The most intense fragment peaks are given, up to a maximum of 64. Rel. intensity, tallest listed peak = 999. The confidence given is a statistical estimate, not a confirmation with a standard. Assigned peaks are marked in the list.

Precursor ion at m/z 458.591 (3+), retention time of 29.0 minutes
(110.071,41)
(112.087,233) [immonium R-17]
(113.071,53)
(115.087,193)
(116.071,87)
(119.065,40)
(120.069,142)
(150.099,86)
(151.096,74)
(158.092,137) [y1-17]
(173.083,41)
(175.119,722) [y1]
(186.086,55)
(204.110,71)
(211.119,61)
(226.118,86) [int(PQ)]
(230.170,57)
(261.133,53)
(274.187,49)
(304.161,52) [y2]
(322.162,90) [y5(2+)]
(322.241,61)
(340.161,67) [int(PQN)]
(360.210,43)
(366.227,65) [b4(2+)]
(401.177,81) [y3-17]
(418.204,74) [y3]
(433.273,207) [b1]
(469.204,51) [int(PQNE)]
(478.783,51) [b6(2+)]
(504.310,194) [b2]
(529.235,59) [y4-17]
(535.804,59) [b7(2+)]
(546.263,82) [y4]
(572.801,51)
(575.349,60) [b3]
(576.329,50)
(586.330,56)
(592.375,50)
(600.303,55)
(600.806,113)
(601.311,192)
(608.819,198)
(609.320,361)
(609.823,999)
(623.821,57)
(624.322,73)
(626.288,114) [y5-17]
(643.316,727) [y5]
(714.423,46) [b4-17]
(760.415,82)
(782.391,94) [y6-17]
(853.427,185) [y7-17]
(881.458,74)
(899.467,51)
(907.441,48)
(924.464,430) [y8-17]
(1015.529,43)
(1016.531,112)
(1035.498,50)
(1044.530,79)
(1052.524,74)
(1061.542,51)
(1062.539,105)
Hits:
  (tmtpro)-QAARPQNER (very strong, 99%)
Calculated monoisotopic mass: 1372.7496 Da
Bond coverage: 8 of 8
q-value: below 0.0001
From protein: Phosphofurin acidic cluster sorting protein 2 (PACS2, Q86VP3)
Order not fixed by the main ion series: none

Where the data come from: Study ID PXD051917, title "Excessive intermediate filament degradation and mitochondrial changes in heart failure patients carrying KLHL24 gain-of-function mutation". Sample source (organism): Homo sapiens. The study asks how a gain-of-function mutation in the ubiquitin ligase adaptor KLHL24 causes heart failure. It compares patient-derived induced pluripotent stem cell cardiomyocytes carrying the mutation with gene-repaired isogenic controls by TMT proteomics, and patient left ventricle tissue with control tissue by label-free proteomics. Cardiomyocytes were lysed in SDS, reduced, alkylated, digested with trypsin, labelled with TMTpro, pooled and split into 20 high-pH fractions. FFPE heart tissue was digested label-free. Both were run on nanoLC C18 with Orbitrap Exploris 480 DDA. Peptides were generated by digestion with trypsin. These are HCD spectra acquired on Orbitrap Exploris 480.